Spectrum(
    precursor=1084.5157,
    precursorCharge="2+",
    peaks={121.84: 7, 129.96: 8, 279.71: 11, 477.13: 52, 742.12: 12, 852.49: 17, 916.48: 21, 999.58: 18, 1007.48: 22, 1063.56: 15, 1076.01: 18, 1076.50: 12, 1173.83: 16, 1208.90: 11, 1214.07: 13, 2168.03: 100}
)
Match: DDMDIATTEIFGPVQQIM(ox)K, possible
Measured neutral mass: 2167.017 Da
Peak annotations: {"916.48": "y8", "1063.56": "y9", "477.13": "b4", "852.49": "y8-CH4SO", "1076.01": "prec-NH3++", "2168.03": "prec"}

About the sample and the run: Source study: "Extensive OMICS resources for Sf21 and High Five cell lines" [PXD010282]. Organisms in this study: Spodoptera frugiperda and Trichoplusia ni. Recorded for this sample: strain: High Five; material: cells; extract: tryptic peptides, high pH reversed-phase prefractionated; method: MaxQuant Andromeda peak list, HCD FTMS. Digestion: trypsin. Fragment m/z values are singly charged equivalents where a charge could be assigned, and as recorded otherwise.